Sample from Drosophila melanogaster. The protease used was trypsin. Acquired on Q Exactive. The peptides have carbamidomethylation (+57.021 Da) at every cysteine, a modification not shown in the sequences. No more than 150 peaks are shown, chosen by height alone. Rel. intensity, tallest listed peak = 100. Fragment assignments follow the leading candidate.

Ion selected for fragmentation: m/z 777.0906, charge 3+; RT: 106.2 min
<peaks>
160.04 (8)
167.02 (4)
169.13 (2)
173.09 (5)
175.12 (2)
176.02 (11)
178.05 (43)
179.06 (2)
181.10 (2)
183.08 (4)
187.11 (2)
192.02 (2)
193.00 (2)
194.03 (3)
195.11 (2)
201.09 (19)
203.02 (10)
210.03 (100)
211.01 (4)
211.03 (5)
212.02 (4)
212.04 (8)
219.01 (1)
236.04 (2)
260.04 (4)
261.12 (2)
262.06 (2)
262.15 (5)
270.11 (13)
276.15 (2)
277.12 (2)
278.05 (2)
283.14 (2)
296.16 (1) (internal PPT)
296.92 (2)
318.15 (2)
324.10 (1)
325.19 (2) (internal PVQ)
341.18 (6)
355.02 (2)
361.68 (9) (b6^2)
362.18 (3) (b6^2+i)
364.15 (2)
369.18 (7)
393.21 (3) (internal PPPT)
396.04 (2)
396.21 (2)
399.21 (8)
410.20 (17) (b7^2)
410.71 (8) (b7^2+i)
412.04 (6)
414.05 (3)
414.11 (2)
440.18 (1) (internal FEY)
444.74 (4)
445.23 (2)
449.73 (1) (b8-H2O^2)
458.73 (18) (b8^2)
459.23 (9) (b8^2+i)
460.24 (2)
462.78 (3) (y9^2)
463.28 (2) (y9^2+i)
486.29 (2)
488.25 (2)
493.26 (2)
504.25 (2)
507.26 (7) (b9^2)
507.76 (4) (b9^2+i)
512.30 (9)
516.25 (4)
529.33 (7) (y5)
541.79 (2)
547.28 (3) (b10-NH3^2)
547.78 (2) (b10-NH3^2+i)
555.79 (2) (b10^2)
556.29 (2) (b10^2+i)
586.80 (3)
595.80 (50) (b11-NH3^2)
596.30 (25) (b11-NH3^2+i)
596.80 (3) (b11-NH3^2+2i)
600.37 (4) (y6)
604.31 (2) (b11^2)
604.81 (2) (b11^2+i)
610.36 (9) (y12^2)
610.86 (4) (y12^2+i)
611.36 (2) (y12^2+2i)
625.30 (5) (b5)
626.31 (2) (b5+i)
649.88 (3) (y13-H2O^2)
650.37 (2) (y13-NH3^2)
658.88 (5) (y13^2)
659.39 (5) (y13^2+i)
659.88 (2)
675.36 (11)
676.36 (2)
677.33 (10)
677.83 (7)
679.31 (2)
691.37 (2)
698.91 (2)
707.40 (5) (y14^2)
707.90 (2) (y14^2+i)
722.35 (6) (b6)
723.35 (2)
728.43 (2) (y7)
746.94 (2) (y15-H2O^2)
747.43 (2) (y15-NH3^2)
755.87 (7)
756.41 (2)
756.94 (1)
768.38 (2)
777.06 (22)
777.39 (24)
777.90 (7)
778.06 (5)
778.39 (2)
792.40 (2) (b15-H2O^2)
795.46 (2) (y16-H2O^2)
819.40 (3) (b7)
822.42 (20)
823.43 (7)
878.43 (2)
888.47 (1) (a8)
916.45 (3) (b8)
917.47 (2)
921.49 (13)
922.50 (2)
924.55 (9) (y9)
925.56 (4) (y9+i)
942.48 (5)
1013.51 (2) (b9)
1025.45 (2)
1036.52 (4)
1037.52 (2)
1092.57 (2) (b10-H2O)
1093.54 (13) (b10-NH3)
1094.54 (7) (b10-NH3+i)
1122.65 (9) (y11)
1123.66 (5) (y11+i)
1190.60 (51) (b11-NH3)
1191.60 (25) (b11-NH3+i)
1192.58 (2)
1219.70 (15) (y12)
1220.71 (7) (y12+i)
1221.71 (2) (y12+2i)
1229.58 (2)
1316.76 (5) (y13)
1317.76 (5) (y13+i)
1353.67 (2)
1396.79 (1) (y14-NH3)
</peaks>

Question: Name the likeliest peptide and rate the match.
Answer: GKFEYPPPPPPPTPVQAPLATK (99%)